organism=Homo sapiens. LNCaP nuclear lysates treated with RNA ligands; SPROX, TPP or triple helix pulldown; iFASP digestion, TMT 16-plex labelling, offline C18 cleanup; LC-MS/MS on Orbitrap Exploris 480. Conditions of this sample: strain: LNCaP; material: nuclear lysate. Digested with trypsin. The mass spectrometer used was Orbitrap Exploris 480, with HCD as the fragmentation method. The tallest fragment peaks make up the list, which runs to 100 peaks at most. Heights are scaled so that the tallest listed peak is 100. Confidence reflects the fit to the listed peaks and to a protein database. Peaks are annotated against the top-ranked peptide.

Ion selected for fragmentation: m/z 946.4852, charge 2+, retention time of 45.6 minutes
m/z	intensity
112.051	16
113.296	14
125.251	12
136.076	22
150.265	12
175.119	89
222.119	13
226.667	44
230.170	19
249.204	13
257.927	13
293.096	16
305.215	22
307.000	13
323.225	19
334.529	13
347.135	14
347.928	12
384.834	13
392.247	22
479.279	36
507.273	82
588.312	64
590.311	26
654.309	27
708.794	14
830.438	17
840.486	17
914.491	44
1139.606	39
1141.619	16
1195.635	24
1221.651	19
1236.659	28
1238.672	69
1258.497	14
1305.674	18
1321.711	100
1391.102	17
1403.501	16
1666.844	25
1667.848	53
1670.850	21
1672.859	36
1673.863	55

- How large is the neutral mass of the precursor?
  1890.956 Da, from (m/z − 1.00728) × 2.

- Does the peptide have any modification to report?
  Yes, the peptide has a TMTpro tag on the N-terminus and oxidation on M3.

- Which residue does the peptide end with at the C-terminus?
  R (arginine).

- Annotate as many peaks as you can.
  * 175.12 = y1
* 588.31 = y5
* 830.44 = y7
* 1141.62 = y10
* 1238.67 = y11
* 392.25 = b1
* 507.27 = b2
* 654.31 = b3
* 1221.65 = y11-NH3
* 1321.71 = y12-CH4SO
* 590.31 = b3-CH4SO
* 479.28 = a2
* 914.49 = p-CH4SO++
* 305.22 = cleaved tag

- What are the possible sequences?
  [+304.2071]-SDM[+15.9949]PPLTLEGIQDR (confidence 0.99)

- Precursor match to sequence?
  Error in ppm: -6.5 (calculated m/z 946.4914).

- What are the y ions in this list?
  y1, y5, y7, y10 and y11.